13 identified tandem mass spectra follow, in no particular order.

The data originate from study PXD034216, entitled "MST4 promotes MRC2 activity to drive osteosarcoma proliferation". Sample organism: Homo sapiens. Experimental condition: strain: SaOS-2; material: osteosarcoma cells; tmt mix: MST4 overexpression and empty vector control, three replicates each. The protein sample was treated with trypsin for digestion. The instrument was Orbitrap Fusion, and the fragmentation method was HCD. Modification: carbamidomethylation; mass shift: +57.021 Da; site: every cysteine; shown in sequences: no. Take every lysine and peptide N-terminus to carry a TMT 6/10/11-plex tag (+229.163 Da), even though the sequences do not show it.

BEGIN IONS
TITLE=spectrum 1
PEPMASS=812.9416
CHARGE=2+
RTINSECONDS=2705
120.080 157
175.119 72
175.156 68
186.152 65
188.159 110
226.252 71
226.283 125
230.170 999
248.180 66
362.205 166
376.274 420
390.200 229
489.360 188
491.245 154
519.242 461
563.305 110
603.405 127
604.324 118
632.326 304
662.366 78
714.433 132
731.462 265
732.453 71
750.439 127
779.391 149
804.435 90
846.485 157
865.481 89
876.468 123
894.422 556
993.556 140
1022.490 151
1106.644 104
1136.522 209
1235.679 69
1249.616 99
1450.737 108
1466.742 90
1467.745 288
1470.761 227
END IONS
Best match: CELFDQNLK
Posterior probability: 0.99
Also possible: nothing close
Theoretical neutral mass: 1623.8696 Da | Mass error: -0.6 ppm | Observed mass: 1623.869 Da | Stretches of unproven order: none
Fragment assignments: 230.170 (whole tag), 894.422 (b(5)), 519.242 (b(2)), 376.274 (y(1)), 632.326 (b(3)), 731.462 (y(4)), 390.200 (b(1)), 1136.522 (b(7)), 489.360 (y(2)), 362.205 (a(1)), 846.485 (y(5)), 120.080 (imm(F)), 491.245 (a(2)), 1022.490 (b(6)), 779.391 (b(4)), 993.556 (y(6)), 714.433 (y(4)-NH3), 603.405 (y(3)), 604.324 (a(3)), 1106.644 (y(7)), 1249.616 (b(8)), 804.435 (prec-NH3²⁺), 1235.679 (y(8))

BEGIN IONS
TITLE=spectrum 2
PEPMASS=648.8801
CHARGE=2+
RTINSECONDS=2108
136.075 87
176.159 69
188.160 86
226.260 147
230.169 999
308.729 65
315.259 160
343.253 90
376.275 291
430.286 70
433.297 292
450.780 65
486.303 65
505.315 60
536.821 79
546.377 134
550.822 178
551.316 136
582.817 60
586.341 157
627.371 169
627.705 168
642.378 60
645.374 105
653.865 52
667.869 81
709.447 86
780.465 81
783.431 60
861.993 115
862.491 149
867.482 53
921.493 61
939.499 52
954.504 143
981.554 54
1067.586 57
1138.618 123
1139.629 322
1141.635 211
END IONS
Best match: ISSQFEK
Posterior probability: 0.99
Also possible: nothing close
Theoretical neutral mass: 1295.7491 Da | Mass error: -2.7 ppm | Observed mass: 1295.746 Da | Stretches of unproven order: S3-Q4
Fragment assignments: 230.169 (whole tag), 376.275 (y(1)), 627.371 (b(4)-H2O), 315.259 (a(1)), 954.504 (y(6)), 645.374 (b(4)), 343.253 (b(1)), 430.286 (b(2)), 921.493 (b(6)), 505.315 (y(2)), 867.482 (y(5))

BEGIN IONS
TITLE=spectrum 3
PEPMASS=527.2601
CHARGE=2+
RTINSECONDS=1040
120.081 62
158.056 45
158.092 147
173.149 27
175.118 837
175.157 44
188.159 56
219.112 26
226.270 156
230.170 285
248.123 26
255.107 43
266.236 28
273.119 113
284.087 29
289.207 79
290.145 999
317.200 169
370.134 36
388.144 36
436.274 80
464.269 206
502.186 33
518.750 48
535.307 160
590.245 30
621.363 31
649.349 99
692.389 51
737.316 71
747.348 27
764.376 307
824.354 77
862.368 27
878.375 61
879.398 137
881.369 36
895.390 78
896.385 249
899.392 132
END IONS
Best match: SFANDDR
Posterior probability: 0.99
Also possible: nothing close
Theoretical neutral mass: 1052.5090 Da | Mass error: -3.2 ppm | Observed mass: 1052.506 Da | Stretches of unproven order: none
Fragment assignments: 290.145 (y(2)), 175.118 (y(1)), 764.376 (b(5)), 230.170 (whole tag), 464.269 (b(2)), 317.200 (b(1)), 535.307 (b(3)), 158.092 (y(1)-NH3), 879.398 (b(6)), 273.119 (y(2)-NH3), 649.349 (b(4)), 436.274 (a(2)), 289.207 (a(1)), 737.316 (y(6)), 120.081 (imm(F)), 518.750 (prec-NH3²⁺), 388.144 (y(3)-NH3), 502.186 (y(4)-NH3), 590.245 (y(5)), 862.368 (b(6)-NH3), 747.348 (b(5)-NH3), 219.112 (internal FA)

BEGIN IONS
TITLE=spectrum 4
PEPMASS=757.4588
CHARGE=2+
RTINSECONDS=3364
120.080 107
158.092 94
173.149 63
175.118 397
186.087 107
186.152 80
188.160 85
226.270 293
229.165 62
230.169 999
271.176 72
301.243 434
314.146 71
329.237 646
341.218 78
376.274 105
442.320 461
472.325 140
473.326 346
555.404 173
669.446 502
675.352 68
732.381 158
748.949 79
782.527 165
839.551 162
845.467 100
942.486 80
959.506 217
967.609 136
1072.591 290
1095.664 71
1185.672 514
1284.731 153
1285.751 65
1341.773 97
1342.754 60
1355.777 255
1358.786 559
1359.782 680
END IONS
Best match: VLLNIGQQMLR
Posterior probability: 0.99
Also possible: nothing close
Theoretical neutral mass: 1512.9013 Da | Mass error: +1.1 ppm | Observed mass: 1512.903 Da | Stretches of unproven order: M9-L10
Fragment assignments: 230.169 (whole tag), 329.237 (b(1)), 1185.672 (y(10)), 669.446 (b(4)), 442.320 (b(2)), 301.243 (a(1)), 175.118 (y(1)), 1072.591 (y(9)), 959.506 (y(8)), 555.404 (b(3)), 782.527 (b(5)), 839.551 (b(6)), 732.381 (y(6)), 967.609 (b(7)), 186.087 (internal GQ), 845.467 (y(7)), 158.092 (y(1)-NH3), 942.486 (y(8)-NH3), 341.218 (internal LLN), 271.176 (y(2)-NH3), 1095.664 (b(8)), 314.146 (internal GQQ), 675.352 (y(5))

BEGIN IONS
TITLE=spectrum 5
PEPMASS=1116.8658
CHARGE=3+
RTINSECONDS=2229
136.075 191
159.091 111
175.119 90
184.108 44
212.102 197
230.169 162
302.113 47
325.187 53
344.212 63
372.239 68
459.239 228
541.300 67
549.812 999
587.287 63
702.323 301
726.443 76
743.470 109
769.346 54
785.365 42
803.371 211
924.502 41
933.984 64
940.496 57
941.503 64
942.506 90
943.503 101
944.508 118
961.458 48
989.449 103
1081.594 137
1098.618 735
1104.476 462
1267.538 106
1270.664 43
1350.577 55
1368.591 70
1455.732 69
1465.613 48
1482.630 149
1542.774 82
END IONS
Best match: NDQDTWDYTNPNLSGQGDPGSNPNKR
Posterior probability: 0.99
Also possible: nothing close
Theoretical neutral mass: 3347.5809 Da | Mass error: -1.6 ppm | Observed mass: 3347.576 Da | Stretches of unproven order: Q3-D4, P11-L13, G15-Q16, G17-D18, P19-N22, P23-K25
Fragment assignments: 549.812 (y(8)²⁺), 1098.618 (y(8)), 1104.476 (b(7)), 702.323 (b(4)), 459.239 (b(2)), 803.371 (b(5)), 212.102 (internal NP), 136.075 (imm(Y)), 230.169 (whole tag), 1482.630 (b(10)), 1081.594 (y(8)-NH3), 159.091 (imm(W)), 743.470 (y(4)), 1267.538 (b(8)), 989.449 (b(6)), 175.119 (y(1)), 1542.774 (y(13)), 726.443 (y(4)-NH3), 1368.591 (b(9)), 1455.732 (y(12)), 372.239 (y(4)²⁺), 541.300 (y(8)-NH3²⁺), 933.984 (y(16)²⁺), 344.212 (b(1)), 1350.577 (b(9)-H2O), 325.187 (internal PNL), 961.458 (a(6)), 1465.613 (b(10)-NH3), 302.113 (internal WD), 184.108 (internal NP-CO), 1270.664 (y(10)), 785.365 (b(5)-H2O)

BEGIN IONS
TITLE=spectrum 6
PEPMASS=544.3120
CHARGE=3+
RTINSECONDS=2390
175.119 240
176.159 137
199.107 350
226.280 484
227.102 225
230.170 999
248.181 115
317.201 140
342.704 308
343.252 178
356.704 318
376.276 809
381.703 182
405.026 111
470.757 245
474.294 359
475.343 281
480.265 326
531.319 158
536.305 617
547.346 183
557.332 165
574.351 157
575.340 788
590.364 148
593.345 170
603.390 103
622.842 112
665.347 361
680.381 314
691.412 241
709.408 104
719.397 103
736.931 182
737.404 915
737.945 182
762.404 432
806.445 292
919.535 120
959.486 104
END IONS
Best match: LMTHLDTDVK
Posterior probability: 0.99
Also possible: nothing close
Theoretical neutral mass: 1629.9166 Da | Mass error: -1.5 ppm | Observed mass: 1629.914 Da | Stretches of unproven order: none
Fragment assignments: 230.170 (whole tag), 376.276 (y(1)), 575.340 (b(3)), 474.294 (b(2)), 356.704 (b(4)²⁺), 806.445 (y(5)), 475.343 (y(2)), 470.757 (b(6)²⁺), 691.412 (y(4)), 547.346 (a(3)), 343.252 (b(1)), 557.332 (b(3)-H2O), 590.364 (y(3)), 919.535 (y(6))

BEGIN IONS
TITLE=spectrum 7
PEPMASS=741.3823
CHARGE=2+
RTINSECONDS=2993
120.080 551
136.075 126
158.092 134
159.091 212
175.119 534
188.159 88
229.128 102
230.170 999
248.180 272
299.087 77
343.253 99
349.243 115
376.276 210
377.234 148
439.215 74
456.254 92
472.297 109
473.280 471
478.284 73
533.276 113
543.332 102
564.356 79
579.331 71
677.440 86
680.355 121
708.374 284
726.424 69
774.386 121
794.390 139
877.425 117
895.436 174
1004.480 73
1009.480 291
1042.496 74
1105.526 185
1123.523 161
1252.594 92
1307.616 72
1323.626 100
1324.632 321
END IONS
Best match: FTTEWDNLAR
Posterior probability: 0.99
Also possible: nothing close
Theoretical neutral mass: 1480.7513 Da | Mass error: -0.9 ppm | Observed mass: 1480.750 Da | Stretches of unproven order: W5-D6, L8-A9
Fragment assignments: 230.170 (whole tag), 120.080 (imm(F)), 175.119 (y(1)), 473.280 (y(4)), 1009.480 (b(6)), 708.374 (b(4)), 159.091 (imm(W)), 1105.526 (y(9)), 1123.523 (b(7)), 377.234 (b(1)), 158.092 (y(1)-NH3), 774.386 (y(6)), 349.243 (a(1)), 229.128 (y(2)-NH3), 456.254 (y(4)-NH3), 478.284 (b(2)), 1004.480 (y(8)), 579.331 (b(3))

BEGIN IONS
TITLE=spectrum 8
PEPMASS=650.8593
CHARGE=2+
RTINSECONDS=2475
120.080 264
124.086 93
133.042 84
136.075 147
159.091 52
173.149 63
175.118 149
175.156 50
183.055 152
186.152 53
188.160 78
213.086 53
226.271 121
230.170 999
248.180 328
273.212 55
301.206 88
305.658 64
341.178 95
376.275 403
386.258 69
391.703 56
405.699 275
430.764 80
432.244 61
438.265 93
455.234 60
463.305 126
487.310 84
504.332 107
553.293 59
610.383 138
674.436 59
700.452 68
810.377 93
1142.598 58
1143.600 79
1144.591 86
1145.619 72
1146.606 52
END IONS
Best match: AMFTGGMK
Posterior probability: 0.90
Also possible: nothing close
Theoretical neutral mass: 1299.7085 Da | Mass error: -3.4 ppm | Observed mass: 1299.704 Da | Stretches of unproven order: F3-M7
Fragment assignments: 230.170 (whole tag), 376.275 (y(1)), 120.080 (imm(F)), 301.206 (b(1)), 432.244 (b(2)), 273.212 (a(1))

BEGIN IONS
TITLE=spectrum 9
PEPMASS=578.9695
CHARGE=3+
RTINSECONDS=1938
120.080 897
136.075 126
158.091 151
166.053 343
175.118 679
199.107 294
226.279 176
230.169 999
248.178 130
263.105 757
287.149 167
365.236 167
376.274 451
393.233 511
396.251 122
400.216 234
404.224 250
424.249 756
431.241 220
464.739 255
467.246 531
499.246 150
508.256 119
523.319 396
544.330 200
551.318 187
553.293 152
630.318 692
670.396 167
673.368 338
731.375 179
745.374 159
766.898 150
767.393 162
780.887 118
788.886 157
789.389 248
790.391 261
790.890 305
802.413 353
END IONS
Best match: NSLEEFRPEASAR
Posterior probability: 0.99
Also possible: nothing close
Theoretical neutral mass: 1733.8900 Da | Mass error: -1.9 ppm | Observed mass: 1733.887 Da | Stretches of unproven order: N1-S2, F6-R7, P8-E9, A10-S11
Fragment assignments: 230.169 (whole tag), 120.080 (imm(F)), 630.318 (y(6)), 175.118 (y(1)), 467.246 (y(8)²⁺), 802.413 (b(5)), 673.368 (b(4)), 404.224 (y(4)), 431.241 (b(2)), 544.330 (b(3)), 745.374 (b(11)²⁺), 553.293 (b(7)²⁺), 158.091 (y(1)-NH3), 780.887 (b(12)²⁺)

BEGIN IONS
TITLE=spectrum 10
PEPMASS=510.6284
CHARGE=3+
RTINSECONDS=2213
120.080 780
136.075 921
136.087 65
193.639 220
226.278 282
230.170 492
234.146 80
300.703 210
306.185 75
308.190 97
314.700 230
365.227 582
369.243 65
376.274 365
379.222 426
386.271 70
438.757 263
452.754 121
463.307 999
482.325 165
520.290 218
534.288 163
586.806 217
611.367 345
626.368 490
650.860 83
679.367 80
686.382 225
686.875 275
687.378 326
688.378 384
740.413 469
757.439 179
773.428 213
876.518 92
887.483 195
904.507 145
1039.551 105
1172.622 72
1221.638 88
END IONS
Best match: RLEEFYSK
Posterior probability: 0.99
Also possible: nothing close
Theoretical neutral mass: 1528.8655 Da | Mass error: -1.4 ppm | Observed mass: 1528.863 Da | Stretches of unproven order: L2-E3
Fragment assignments: 463.307 (y(2)), 136.075 (imm(Y)), 120.080 (imm(F)), 230.170 (whole tag), 626.368 (y(3)), 740.413 (b(4)-NH3), 379.222 (b(4)²⁺), 376.274 (y(1)), 611.367 (b(3)-NH3), 314.700 (b(3)²⁺), 193.639 (b(1)²⁺), 887.483 (b(5)-NH3), 757.439 (b(4)), 482.325 (b(2)-NH3), 534.288 (b(6)²⁺), 904.507 (b(5)), 452.754 (b(5)²⁺), 306.185 (b(3)-NH3²⁺), 386.271 (b(1))

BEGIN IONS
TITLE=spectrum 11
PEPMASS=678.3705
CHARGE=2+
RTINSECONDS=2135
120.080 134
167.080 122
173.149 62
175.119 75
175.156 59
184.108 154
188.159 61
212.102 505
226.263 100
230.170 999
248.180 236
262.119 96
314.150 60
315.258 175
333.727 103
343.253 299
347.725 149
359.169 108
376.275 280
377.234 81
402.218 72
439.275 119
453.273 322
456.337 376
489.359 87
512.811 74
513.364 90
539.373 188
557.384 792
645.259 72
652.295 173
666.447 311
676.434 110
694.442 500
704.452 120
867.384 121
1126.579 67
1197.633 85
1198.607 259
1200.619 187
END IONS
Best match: FCDSQLK
Posterior probability: 0.90
Also possible: nothing close
Theoretical neutral mass: 1354.7321 Da | Mass error: -4.1 ppm | Observed mass: 1354.726 Da | Stretches of unproven order: C2-D3, S4-Q5
Fragment assignments: 230.170 (whole tag), 376.275 (y(1)), 652.295 (b(3)), 120.080 (imm(F)), 867.384 (b(5)), 704.452 (y(4)), 489.359 (y(2)), 377.234 (b(1))

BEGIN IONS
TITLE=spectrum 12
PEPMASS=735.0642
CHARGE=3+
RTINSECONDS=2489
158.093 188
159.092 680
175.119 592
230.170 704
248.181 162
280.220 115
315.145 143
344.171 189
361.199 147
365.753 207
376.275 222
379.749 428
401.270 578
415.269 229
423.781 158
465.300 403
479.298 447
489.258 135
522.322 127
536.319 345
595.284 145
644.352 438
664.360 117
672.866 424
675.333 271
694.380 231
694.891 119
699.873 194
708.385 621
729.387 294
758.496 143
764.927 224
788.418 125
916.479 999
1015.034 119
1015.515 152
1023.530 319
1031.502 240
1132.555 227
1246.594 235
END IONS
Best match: KGNAQNTDGAIWQWR
Posterior probability: 0.99
Also possible: nothing close
Theoretical neutral mass: 2202.1700 Da | Mass error: +0.4 ppm | Observed mass: 2202.171 Da | Stretches of unproven order: K1-N3
Fragment assignments: 916.479 (y(7)), 230.170 (whole tag), 159.092 (imm(W)), 708.385 (b(10)²⁺), 175.119 (y(1)), 479.298 (b(5)²⁺), 644.352 (b(8)²⁺), 379.749 (b(3)²⁺), 672.866 (b(9)²⁺), 536.319 (b(6)²⁺), 729.387 (prec-NH3³⁺), 675.333 (y(4)), 1031.502 (y(8)), 1246.594 (y(10)), 415.269 (b(4)²⁺), 1132.555 (y(9)), 764.927 (b(11)²⁺), 699.873 (b(10)-NH3²⁺), 344.171 (y(2)-NH3), 158.093 (y(1)-NH3), 361.199 (y(2)), 315.145 (internal WQ), 758.496 (b(3)), 489.258 (y(3)), 788.418 (y(5)), 1015.034 (b(14)²⁺), 664.360 (b(9)-NH3²⁺)

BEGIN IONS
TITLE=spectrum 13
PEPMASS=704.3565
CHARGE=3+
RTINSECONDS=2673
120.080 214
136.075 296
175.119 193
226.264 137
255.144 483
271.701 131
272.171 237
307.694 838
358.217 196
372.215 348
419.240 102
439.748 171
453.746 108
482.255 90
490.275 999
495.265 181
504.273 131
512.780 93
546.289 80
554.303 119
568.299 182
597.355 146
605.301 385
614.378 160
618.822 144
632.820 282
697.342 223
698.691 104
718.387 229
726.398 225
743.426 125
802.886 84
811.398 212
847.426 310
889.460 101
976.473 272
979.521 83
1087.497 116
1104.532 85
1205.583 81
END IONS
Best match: RLDEYTQEEIDAFPR
Posterior probability: 0.99
Also possible: nothing close
Theoretical neutral mass: 2110.0534 Da | Mass error: -2.7 ppm | Observed mass: 2110.048 Da | Stretches of unproven order: R1-D3
Fragment assignments: 490.275 (y(4)), 307.694 (b(3)²⁺), 255.144 (y(2)-NH3), 605.301 (y(5)), 372.215 (b(4)²⁺), 847.426 (y(7)), 136.075 (imm(Y)), 632.820 (b(8)²⁺), 976.473 (y(8)), 272.171 (y(2)), 718.387 (y(6)), 726.398 (b(4)-NH3), 697.342 (b(9)²⁺), 120.080 (imm(F)), 811.398 (b(11)²⁺), 175.119 (y(1)), 568.299 (b(7)²⁺), 495.265 (b(6)-H2O²⁺), 614.378 (b(3)), 597.355 (b(3)-NH3), 504.273 (b(6)²⁺), 743.426 (b(4)), 1087.497 (y(9)-NH3), 453.746 (b(5)²⁺), 419.240 (y(3)), 889.460 (b(5)-NH3), 1104.532 (y(9)), 802.886 (b(11)-NH3²⁺), 1205.583 (y(10))